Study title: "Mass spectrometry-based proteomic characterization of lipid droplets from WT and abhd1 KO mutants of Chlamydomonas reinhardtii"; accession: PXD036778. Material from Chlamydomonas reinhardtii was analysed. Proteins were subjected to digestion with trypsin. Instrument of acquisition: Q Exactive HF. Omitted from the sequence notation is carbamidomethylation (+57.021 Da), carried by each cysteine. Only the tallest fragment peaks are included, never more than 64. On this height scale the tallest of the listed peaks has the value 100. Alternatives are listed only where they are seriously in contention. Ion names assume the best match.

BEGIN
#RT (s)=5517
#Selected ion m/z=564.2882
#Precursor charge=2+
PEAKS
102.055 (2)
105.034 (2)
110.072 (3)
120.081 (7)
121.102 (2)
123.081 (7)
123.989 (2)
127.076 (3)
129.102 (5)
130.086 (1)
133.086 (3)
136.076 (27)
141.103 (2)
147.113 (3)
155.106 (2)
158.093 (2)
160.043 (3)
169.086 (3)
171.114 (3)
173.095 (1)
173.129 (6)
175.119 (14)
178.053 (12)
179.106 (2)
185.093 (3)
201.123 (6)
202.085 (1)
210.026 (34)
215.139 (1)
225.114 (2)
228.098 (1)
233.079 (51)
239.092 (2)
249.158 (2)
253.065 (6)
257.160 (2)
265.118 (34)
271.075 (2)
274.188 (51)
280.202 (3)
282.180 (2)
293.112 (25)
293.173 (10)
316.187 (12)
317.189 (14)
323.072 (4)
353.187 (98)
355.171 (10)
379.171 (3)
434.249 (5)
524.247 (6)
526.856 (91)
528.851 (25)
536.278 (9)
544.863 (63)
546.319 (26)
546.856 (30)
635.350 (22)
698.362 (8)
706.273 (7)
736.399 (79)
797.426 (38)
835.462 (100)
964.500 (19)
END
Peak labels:
- 835.462: y7
- 736.399: y6
- 274.188: y2
- 265.118: a2
- 136.076: imm(Y)
- 293.112: b2
- 635.350: y5
- 964.500: y8
- 175.119: y1
- 536.278: y4
- 120.081: imm(F)
- 257.160: y2-NH3
- 158.093: y1-NH3
- 102.055: imm(E)
Likeliest peptide: YEVTVFDVR (0.99)
PTMs: none | Theoretical neutral mass: 1126.5659 Da | Precursor error: -3.6 ppm | Bond coverage: 7 of 8 | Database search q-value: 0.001 | Protein: 3-beta hydroxysteroid dehydrogenase/isomerase domain-containing protein (CHLRE_12g518650v5, A8J664) | Protein positions: 54-62 | Species: Chlamydomonas reinhardtii | Measured neutral mass: 1126.562 Da